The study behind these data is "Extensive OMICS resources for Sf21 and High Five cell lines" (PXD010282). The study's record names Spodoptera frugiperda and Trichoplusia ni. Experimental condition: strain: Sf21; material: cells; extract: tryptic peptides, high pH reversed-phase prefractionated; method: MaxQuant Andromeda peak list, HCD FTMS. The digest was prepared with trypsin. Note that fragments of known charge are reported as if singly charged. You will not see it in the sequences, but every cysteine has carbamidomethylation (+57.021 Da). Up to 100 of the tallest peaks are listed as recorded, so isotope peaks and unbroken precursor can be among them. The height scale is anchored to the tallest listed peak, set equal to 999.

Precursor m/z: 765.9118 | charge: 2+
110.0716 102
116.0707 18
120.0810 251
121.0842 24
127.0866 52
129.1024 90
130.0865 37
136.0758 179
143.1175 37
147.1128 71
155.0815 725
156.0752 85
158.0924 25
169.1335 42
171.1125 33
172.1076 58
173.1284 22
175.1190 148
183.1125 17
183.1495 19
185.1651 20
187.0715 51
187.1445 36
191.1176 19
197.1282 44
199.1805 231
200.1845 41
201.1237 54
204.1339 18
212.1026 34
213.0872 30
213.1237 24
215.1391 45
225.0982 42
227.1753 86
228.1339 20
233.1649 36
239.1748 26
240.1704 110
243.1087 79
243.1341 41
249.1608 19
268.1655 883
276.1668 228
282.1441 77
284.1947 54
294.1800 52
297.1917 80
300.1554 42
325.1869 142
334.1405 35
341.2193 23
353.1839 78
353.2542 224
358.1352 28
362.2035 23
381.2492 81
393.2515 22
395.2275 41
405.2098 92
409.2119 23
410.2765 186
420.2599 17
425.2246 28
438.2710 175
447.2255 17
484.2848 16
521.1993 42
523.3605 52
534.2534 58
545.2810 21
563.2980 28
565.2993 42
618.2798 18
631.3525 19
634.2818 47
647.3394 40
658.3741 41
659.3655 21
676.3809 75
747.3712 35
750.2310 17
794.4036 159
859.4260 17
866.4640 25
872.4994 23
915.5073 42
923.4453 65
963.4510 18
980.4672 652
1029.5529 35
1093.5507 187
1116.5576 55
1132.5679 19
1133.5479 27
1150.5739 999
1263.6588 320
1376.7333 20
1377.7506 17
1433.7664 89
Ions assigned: y1 = 175.12; y2 = 276.17; y3 = 405.21; y4 = 534.25; y5 = 647.34; y6 = 794.40; y7 = 923.45; y8 = 980.47; y9 = 1093.55; y10 = 1150.57; y11 = 1263.66; y12 = 1376.73; y13 = 1433.77; b2 = 155.08; b3 = 268.17; b4 = 381.25; b5 = 438.27; y1-NH3 = 158.09; y10-H2O = 1132.57; y10-NH3 = 1133.55; b5-H2O = 420.26; a2 = 127.09; a3 = 240.17; a4 = 353.25; a5 = 410.28; internal GL-CO = 143.12; internal GL = 171.11; internal GE = 187.07; internal LI-CO = 199.18; internal IE-CO = 215.14; internal LI = 227.18; internal GIG = 228.13; internal IE = 243.13; internal IGE-H2O = 282.14; internal GLI = 284.19; internal IGE = 300.16; internal GEF = 334.14; internal GLIG = 341.22; internal IGEF = 447.23; imm F = 120.08; imm F+i = 121.08; internal LI-CO+i = 200.18
Candidate sequences:
  PGLIGIGEFIEETR | almost certain
Modifications: none
Elemental formula: C69H111N17O22
Precursor mass error: +0.1 ppm
Bonds covered: 13 of 13
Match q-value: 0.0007
Measured neutral mass: 1529.809 Da
Order not shown by the fragments: none